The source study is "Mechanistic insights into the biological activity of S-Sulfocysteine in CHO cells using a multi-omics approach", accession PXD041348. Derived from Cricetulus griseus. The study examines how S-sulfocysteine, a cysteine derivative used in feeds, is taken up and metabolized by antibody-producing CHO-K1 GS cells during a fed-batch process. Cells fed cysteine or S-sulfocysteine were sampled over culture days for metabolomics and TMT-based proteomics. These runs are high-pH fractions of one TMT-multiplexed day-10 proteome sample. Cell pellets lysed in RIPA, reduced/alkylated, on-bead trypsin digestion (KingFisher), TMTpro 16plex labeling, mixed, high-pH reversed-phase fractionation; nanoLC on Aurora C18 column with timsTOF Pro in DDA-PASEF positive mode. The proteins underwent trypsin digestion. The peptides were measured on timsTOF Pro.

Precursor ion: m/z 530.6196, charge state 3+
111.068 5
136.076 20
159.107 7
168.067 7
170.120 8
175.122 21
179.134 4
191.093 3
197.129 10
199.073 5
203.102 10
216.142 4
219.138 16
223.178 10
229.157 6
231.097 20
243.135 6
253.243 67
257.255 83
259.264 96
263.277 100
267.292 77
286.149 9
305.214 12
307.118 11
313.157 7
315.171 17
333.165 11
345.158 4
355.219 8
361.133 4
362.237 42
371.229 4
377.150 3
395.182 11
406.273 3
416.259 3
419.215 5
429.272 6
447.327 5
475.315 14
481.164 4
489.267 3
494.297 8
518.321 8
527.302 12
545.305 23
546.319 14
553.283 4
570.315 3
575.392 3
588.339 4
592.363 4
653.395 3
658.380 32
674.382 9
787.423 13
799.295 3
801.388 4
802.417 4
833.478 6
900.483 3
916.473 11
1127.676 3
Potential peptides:
1) (+304.21)-GPSQEELEIQR [0.99]
Theoretical neutral mass: 1588.8381 Da | Precursor mass error: -0.7 ppm | Intensity explained: 22% | Bonds covered: 8 of 10 | Order not shown by the fragments: P2-S3, I9-Q10
Annotation:
175.12	y1
286.15	y2-NH3
305.21	intact tag
362.24	b1
416.26	y3
518.32	a3
527.30	y4-H2O
545.31	y4
546.32	b3
658.38	y5
674.38	b4
787.42	y6
916.47	y7